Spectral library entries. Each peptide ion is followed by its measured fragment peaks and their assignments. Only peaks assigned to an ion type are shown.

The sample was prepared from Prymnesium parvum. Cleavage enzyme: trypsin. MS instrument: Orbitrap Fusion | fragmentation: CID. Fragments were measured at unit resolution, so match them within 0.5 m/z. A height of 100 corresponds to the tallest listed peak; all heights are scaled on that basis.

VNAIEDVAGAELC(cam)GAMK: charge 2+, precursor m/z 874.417
[
• 278.15 / 5 (y2)
• 285.18 / 6 (b3)
• 398.21 / 6 (b4)
• 406.28 / 11 (y4)
• 566.27 / 20 (y5)
• 567.38 / 3 (y5 M+1)
• 602.30 / 8 (y12-H2O 2+)
• 624.29 / 4 (b6-H2O)
• 625.28 / 5 (b6-NH3)
• 642.26 / 6 (b6)
• 679.39 / 19 (y6)
• 680.42 / 5 (y6 M+1)
• 713.40 / 12 (a7)
• 723.39 / 4 (b7-H2O)
• 724.34 / 11 (b7-NH3)
• 725.38 / 3 (b7-NH3 M+1)
• 741.39 / 24 (b7)
• 742.32 / 5 (b7 M+1)
• 784.46 / 4 (a8)
• 794.40 / 7 (b8-H2O)
• 795.40 / 14 (b8-NH3)
• 796.39 / 5 (b8-NH3 M+1)
• 808.45 / 28 (y7)
• 809.36 / 9 (y7 M+1)
• 812.43 / 38 (b8)
• 813.45 / 9 (b8 M+1)
• 851.44 / 3 (b9-H2O)
• 865.47 / 4 (parent-H2O 2+)
• 879.41 / 9 (y8)
• 880.41 / 3 (y8 M+1)
• 936.47 / 100 (y9)
• 937.44 / 31 (y9 M+1)
• 940.48 / 19 (b10)
• 941.47 / 8 (b10 M+1)
• 1007.53 / 71 (y10)
• 1008.48 / 21 (y10 M+1)
• 1069.54 / 9 (b11)
• 1070.47 / 3 (b11 M+1)
• 1106.60 / 12 (y11)
• 1107.64 / 4 (y11 M+1)
• 1182.56 / 12 (b12)
• 1183.56 / 3 (b12 M+1)
• 1221.57 / 20 (y12)
• 1222.56 / 10 (y12 M+1)
• 1342.56 / 5 (b13)
• 1343.70 / 4 (b13 M+1)
• 1350.71 / 25 (y13)
• 1351.62 / 10 (y13 M+1)
• 1470.66 / 4 (b15)
• 1601.72 / 9 (b16)
• 1602.70 / 4 (b16 M+1)
]
Reliability: 99%